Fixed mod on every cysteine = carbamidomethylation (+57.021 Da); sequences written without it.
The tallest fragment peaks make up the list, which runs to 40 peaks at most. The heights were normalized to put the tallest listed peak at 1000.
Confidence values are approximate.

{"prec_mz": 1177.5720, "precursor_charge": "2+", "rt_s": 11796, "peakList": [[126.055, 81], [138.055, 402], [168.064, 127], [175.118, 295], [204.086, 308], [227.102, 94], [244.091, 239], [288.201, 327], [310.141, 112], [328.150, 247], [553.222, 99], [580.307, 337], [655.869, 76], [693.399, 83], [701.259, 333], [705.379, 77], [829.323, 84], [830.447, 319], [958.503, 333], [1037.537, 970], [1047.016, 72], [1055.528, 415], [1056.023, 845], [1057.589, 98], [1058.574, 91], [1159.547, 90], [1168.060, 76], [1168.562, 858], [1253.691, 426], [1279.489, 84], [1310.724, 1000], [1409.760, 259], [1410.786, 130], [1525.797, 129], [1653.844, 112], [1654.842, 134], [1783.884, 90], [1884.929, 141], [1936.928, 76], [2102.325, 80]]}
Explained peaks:
175.118  y1
288.201  y2
580.307  y4
693.399  y5
830.447  y6
958.503  y7
1057.589  y8
1253.691  y10
1310.724  y11
655.869  y11²⁺
1653.844  y14
1055.528  y18²⁺
244.091  b2
829.323  b7
1936.928  b17
1047.016  y18-NH3²⁺
553.222  b5-H2O
1168.060  precursor-H2O²⁺
1168.562  precursor-NH3²⁺
227.102  PE internal
310.141  PET-H2O internal
328.150  PET internal
701.259  PETEED internal
1056.023  y18²⁺+i
1654.842  y14+i
What it could be:
- ENPETEEDVGPVVQHIYELR isolated at M+1 (90%)
Calculated monoisotopic mass: 2352.1234 Da | Explained intensity: 70% | Bonds covered: 13 of 19 | From protein: Integrin alpha-V (ITGAV, P06756) | Taxon: Homo sapiens

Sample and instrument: Material from Homo sapiens was analysed. Experimental condition: fraction: 01. Enzyme used for proteolysis: trypsin. Method used for fragmentation: HCD.